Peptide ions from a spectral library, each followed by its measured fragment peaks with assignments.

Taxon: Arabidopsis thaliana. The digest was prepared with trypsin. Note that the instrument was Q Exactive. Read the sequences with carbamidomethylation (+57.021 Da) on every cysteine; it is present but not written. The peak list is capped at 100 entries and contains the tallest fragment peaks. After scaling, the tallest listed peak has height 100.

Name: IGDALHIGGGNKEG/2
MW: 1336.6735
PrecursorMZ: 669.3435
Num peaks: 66
110.072 21 imm(H)
117.138 5
120.081 4
129.102 100
136.076 8
143.118 5 a_2
147.113 17
160.044 4
171.077 5
171.113 6 b_2
175.119 5
176.020 6
178.053 24
187.071 17 y_2-18
210.025 39
225.042 5
226.119 5
240.133 5
251.149 5 int. LH
286.140 21 b_3
310.176 5
329.181 15 a_4
333.176 6 y_3
343.010 4
357.069 4
357.177 29 b_4
359.029 25
360.028 16
361.026 29
397.185 6
431.085 5
442.265 5
480.783 8
481.286 13
494.235 7
525.236 5
526.776 5 y_11^2
579.327 18 a_6
584.284 5 y_12^2
601.255 7 y_7-17
607.321 52 b_6
608.314 7
618.279 36 y_7
622.821 15 b_13-18^2
631.825 36 b_13^2
651.353 6
660.337 7 prec-18^2
660.827 27 prec-17^2
692.402 5 a_7
714.343 5 y_8-17
720.401 35 b_7
731.366 29 y_8
750.424 6
777.425 5 b_8
806.376 5
868.425 41 y_9
869.416 6
891.482 6 b_10
960.555 24
981.501 7 y_10
1003.492 15
1005.502 25 b_11
1020.512 5
1022.526 5
1047.587 5
1110.621 5
Confidence: very strong, 99%

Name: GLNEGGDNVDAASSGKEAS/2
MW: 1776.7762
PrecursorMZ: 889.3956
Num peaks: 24
129.102 18
143.117 18 a_2
171.113 22 b_2
205.759 11
216.098 12 int. NE-28
226.082 21 int. NE-18
244.092 61 int. NE
285.155 43 b_3
426.196 12
491.245 23 y_5
539.496 14
560.267 51 y_6-18
578.275 53 y_6
643.274 15 b_7
665.308 76 y_7
736.345 65 y_8
746.329 14
807.381 50 y_9
922.414 98 y_10
1021.476 19 y_11
1135.523 23 y_12
1307.578 39 y_14
1364.592 100 y_15
1493.641 24 y_16
Confidence: very strong, 99%